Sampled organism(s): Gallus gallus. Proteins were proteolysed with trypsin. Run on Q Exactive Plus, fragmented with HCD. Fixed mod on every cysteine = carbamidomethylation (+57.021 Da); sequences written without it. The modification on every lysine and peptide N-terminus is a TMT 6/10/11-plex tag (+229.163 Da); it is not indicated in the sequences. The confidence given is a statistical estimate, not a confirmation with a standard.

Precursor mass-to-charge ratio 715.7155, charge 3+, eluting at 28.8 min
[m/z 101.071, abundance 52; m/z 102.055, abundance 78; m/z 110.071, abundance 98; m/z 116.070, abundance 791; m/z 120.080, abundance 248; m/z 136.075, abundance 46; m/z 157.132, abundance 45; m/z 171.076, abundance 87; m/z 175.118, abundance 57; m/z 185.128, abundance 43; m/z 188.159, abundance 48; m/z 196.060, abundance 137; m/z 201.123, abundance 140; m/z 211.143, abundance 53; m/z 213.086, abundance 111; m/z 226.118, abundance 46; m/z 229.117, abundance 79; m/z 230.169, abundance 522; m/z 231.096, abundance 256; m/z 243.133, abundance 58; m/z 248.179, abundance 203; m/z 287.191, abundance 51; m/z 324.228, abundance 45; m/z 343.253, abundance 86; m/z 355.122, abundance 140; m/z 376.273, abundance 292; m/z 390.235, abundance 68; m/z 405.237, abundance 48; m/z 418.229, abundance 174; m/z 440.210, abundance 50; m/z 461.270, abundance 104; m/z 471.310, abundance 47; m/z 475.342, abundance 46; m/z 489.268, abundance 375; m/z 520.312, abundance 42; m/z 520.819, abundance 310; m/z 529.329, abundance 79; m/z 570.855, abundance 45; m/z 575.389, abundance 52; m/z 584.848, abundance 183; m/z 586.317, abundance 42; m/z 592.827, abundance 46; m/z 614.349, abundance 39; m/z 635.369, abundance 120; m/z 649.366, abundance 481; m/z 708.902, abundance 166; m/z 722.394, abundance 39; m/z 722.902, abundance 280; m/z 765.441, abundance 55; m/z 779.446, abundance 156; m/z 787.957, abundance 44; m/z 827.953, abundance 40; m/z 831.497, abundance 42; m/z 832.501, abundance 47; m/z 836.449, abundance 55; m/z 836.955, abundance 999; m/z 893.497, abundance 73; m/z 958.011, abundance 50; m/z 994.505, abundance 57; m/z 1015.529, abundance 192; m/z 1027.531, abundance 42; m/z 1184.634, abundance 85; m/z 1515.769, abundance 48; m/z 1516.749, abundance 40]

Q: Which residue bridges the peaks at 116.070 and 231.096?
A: Gap of 115.026 observed, consistent with residue mass 115.027 for aspartate (D).

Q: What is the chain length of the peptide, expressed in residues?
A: Residue count: 15.

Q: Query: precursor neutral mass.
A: The neutral mass is 2144.125 Da, from (m/z − 1.00728) × 3.

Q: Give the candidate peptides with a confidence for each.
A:
1) GMAPPKQEFLDIEDP, 0.99

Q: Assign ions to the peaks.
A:
b11²⁺: 836.955
y1: 116.070
cleaved tag: 230.169
b8²⁺: 649.366
b3: 489.268
b6²⁺: 520.819
b9²⁺: 722.902
y2: 231.096
imm F: 120.080
b14²⁺: 1015.529
b7²⁺: 584.848
b2: 418.229
b10²⁺: 779.446
internal LD-CO: 201.123
y2-H2O: 213.086
a3: 461.270
internal LD: 229.117
imm E: 102.055
b12²⁺: 893.497
a2: 390.235
internal IE: 243.133
imm Q: 101.071
b1: 287.191
b13²⁺: 958.011
b4: 586.317
b11-H2O²⁺: 827.953

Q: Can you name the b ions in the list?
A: b1, b2, b3, b4, b6, b7, b8, b9, b10, b11, b12, b13 and b14.

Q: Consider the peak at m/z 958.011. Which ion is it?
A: The peak at m/z 958.011 is the ion b13²⁺, which here means the first 13 residues (GMAPPKQEFLDIE), charge 2+.

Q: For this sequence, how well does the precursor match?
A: m/z calculated: 715.7149. Resulting error: +0.8 ppm.

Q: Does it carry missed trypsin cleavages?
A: Missed cleavages: 1; C-terminal to K6.